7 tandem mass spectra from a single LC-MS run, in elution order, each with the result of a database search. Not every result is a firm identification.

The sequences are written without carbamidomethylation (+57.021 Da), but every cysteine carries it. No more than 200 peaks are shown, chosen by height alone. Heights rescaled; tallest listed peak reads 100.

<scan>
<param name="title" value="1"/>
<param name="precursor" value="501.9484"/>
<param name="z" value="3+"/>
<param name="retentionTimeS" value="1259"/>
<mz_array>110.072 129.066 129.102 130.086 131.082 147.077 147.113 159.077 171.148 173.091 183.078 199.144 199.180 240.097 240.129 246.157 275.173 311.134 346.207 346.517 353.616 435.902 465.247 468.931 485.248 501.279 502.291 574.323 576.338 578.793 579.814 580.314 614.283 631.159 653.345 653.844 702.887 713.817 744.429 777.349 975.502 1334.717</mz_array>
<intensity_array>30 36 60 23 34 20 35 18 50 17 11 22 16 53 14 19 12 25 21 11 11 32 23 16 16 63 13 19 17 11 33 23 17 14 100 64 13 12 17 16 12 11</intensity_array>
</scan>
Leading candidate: VVFTKPVRDSEAR - 0.75
Explained peaks:
ion	m/z
y(11)^2	653.345
y(11)^2 iso1	653.844
a(2)	171.148
y(10)^2	579.814
y(11)^3	435.902
y(8)^2	465.247
y(10)^2 iso1	580.314
b(2)	199.144
b(3)	346.207
y(2)	246.157
y(12)^2	702.887

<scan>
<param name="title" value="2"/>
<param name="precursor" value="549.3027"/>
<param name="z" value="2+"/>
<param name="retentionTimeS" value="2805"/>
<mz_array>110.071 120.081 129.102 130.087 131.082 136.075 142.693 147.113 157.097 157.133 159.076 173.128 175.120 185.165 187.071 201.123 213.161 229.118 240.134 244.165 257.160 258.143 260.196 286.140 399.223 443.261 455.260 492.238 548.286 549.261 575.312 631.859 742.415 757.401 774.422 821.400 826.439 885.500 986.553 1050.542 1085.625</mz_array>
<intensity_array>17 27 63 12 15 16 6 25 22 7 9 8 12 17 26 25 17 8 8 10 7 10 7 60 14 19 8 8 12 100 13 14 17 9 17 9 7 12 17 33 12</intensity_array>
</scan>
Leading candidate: unidentified

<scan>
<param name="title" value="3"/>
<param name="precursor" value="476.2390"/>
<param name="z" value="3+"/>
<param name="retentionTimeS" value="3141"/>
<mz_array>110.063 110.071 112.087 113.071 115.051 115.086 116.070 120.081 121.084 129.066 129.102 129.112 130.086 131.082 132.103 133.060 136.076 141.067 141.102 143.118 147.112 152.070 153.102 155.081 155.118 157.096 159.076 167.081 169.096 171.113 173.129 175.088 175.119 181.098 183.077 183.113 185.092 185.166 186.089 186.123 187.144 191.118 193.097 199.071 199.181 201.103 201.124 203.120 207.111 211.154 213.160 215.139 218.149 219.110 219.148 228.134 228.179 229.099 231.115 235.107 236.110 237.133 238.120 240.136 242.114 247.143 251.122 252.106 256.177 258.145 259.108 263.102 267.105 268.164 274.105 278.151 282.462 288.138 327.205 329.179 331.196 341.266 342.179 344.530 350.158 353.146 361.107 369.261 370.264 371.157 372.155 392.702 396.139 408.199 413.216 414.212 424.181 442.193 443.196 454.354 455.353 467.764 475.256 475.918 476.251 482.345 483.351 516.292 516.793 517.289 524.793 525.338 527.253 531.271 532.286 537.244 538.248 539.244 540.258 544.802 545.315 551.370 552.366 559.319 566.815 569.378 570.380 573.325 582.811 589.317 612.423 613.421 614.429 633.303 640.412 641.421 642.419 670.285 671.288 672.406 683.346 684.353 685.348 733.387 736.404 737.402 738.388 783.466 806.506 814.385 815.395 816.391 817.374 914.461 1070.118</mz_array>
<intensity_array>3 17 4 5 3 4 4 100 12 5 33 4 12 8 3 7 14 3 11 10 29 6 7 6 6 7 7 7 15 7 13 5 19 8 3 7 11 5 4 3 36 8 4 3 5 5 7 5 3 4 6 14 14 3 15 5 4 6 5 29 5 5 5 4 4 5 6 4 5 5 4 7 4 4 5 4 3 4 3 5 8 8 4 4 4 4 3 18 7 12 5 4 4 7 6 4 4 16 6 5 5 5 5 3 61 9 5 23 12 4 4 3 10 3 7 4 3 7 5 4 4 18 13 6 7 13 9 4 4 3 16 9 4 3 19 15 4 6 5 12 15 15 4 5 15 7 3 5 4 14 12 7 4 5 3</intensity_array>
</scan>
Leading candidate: none found

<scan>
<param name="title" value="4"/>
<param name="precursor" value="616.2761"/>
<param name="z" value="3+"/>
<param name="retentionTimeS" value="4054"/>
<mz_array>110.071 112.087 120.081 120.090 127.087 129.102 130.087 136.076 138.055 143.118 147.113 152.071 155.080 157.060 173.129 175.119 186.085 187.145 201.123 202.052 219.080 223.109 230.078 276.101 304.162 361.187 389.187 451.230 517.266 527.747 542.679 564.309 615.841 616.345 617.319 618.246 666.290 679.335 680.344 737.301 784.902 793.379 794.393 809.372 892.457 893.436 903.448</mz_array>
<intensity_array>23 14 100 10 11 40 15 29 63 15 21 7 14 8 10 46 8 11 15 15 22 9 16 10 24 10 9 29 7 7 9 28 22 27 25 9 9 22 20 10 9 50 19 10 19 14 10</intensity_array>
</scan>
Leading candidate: none found

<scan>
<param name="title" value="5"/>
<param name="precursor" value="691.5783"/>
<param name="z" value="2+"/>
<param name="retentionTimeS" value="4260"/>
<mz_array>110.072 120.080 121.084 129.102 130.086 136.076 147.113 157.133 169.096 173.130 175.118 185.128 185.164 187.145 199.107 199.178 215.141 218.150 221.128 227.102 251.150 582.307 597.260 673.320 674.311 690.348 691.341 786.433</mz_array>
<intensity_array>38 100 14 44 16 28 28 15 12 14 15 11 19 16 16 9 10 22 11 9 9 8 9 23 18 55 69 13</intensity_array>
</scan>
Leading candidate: unidentified

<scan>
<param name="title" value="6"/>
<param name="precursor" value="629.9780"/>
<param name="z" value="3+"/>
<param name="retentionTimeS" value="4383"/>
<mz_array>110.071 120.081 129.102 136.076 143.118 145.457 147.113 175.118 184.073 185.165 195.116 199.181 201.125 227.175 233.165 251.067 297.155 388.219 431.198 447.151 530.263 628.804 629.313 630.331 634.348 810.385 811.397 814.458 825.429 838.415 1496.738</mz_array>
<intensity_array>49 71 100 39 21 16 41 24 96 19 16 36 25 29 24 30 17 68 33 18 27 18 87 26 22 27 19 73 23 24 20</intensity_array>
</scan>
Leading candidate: unidentified

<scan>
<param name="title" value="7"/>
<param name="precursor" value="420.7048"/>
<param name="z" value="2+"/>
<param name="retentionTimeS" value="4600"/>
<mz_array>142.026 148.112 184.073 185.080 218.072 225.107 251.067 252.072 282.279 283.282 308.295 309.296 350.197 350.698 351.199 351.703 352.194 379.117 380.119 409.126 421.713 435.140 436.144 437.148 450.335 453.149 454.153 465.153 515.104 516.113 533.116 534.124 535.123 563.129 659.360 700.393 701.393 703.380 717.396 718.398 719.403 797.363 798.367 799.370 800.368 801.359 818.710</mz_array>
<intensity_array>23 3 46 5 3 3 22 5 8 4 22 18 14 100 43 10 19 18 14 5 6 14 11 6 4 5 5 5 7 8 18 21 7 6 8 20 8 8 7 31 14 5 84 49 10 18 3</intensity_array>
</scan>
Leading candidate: unidentified

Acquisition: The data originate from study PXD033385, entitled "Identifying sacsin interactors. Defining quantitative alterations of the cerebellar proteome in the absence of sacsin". The study's record names Homo sapiens and Mus musculus. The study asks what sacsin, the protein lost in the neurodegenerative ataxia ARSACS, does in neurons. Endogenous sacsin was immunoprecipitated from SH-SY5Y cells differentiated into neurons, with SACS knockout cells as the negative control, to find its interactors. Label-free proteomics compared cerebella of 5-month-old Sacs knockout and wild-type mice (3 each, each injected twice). The sample: strain: C57BL/6; material: cerebellum; genotype: Sacs knockout; extract: whole tissue lysate (8 M urea); method: Orbitrap Exploris 480. Proteins were subjected to digestion with trypsin. The fragments were produced by HCD.